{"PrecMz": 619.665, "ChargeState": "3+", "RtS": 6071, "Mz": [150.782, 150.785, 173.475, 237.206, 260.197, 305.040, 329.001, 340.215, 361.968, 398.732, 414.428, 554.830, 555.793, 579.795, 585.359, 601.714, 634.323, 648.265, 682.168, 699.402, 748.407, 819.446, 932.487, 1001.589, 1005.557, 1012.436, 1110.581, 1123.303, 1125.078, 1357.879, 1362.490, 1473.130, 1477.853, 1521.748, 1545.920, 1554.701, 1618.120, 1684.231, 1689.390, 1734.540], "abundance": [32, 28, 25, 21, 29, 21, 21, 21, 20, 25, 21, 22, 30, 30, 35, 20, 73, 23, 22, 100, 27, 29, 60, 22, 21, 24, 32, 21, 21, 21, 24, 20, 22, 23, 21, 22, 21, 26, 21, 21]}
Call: KTLEINPENAIMNELK (0.90)
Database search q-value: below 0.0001 | From protein: Histidine kinase/HSP90-like ATPase domain-containing protein (CHLRE_09g386750v5, A8J1U1)
Assignments: 260.197 y2, 634.323 y5, 932.487 y8, 579.795 y10(2+), 585.359 b5, 699.402 b6, 398.732 b7(2+), 1110.581 b10, 555.793 b10(2+)

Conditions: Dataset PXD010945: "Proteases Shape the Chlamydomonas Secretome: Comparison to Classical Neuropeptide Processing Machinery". Origin (species): Chlamydomonas reinhardtii. Enzyme used for proteolysis: trypsin. These spectra were measured on Orbitrap Fusion.